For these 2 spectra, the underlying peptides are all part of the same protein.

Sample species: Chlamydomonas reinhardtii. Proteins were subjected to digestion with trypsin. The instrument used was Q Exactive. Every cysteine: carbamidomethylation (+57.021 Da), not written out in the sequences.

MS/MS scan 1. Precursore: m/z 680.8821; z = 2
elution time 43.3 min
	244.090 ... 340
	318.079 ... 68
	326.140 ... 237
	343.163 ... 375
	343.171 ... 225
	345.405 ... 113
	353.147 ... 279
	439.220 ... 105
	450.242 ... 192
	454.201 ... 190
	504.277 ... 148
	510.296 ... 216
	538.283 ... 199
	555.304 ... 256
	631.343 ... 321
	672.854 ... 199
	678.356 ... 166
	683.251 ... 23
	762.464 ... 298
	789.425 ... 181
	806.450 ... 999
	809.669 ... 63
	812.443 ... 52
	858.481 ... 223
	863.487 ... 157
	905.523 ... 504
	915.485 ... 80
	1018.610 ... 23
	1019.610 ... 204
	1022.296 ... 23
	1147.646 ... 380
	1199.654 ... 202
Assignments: int(NE) at 244.090 | b(3)-17 at 326.140 | b(3) at 343.163 | b(4)-17 at 439.220 | y(3) at 450.242 | int(KEVF) at 504.277 | b(5)-17 at 538.283 | b(5) at 555.304 | y(10)(2+) at 631.343 | y(5) at 678.356 | y(6)-17 at 789.425 | y(6) at 806.450 | b(7) at 812.443 | y(7) at 905.523 | y(8) at 1018.610 | y(9) at 1147.646
Possible sequences: {"VNEIVKEVFQR": "99%"}

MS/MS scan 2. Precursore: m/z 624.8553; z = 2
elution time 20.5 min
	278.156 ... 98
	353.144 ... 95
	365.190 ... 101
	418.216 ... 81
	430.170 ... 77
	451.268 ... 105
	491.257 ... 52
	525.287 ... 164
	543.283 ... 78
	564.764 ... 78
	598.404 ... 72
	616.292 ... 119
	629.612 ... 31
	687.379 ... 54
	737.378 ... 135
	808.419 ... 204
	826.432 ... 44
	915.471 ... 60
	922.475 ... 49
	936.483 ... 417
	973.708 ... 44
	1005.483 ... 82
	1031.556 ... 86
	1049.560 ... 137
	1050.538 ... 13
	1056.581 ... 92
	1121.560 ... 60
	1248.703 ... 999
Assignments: y(2) at 278.156 | y(3) at 365.190 | y(4)-18 at 418.216 | y(10)(2+) at 525.287 | b(11)-17(2+) at 543.283 | y(7) at 737.378 | y(8) at 808.419 | y(9) at 936.483 | y(10)-18 at 1031.556 | y(10) at 1049.560 | prec at 1248.703
Possible sequences: {"AKIQALSTASMK": "99%"}

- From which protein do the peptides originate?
  Uncharacterized protein (CHLRE_09g393200v5, A0A2K3DDD4).

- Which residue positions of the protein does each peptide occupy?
  VNEIVKEVFQR (381-391), AKIQALSTASMK (618-629).

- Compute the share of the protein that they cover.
  Coverage: 23 of 663 residues, 3%.